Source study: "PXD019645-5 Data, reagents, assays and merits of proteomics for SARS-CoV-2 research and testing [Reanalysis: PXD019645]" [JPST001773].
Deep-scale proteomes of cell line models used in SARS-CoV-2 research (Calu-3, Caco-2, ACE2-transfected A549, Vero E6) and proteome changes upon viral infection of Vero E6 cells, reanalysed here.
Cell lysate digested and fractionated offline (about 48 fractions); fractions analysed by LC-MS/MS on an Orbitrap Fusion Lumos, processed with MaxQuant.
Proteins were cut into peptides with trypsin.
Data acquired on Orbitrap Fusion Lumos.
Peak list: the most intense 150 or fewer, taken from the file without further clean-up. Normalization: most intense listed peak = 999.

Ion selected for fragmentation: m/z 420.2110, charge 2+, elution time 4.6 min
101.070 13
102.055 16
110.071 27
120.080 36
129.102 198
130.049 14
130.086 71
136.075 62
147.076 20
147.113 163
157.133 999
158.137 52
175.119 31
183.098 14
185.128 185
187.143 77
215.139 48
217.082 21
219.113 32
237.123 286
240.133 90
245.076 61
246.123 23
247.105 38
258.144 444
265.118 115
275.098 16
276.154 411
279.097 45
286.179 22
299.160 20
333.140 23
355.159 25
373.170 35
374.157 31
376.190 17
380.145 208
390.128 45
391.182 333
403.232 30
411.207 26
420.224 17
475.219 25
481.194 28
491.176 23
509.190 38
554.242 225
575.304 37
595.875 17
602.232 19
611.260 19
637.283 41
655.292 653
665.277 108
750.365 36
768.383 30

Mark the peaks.
157.133 is a2; 655.292 is y5; 258.144 is y2-H2O; 276.154 is y2; 391.182 is y3; 237.123 is TY-CO internal; 554.242 is y4; 380.145 is TYD internal; 129.102 is y1-H2O; 185.128 is b2; 147.113 is y1; 265.118 is TY internal; 187.143 is LT-CO internal; 130.086 is y1-NH3; 136.075 is Imm-Y; 245.076 is DE internal; 158.137 is a2 iso1; 215.139 is LT internal; 279.097 is YD internal; 637.283 is y5-H2O; 247.105 is TY-H2O internal; 509.190 is TYDE internal; 750.365 is y6-H2O; 373.170 is y3-H2O; 374.157 is y3-NH3; 768.383 is y6; 411.207 is parent-H2O++; 286.179 is b3; 217.082 is DE-CO internal; 102.055 is Imm-E

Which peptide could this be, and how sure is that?
ALTYDEK (99%)

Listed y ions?
y1, y2, y3, y4, y5 and y6.

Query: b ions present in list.
b2 and b3.

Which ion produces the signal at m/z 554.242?
m/z 554.242 is y4: the last 4 residues (YDEK), charge 1+.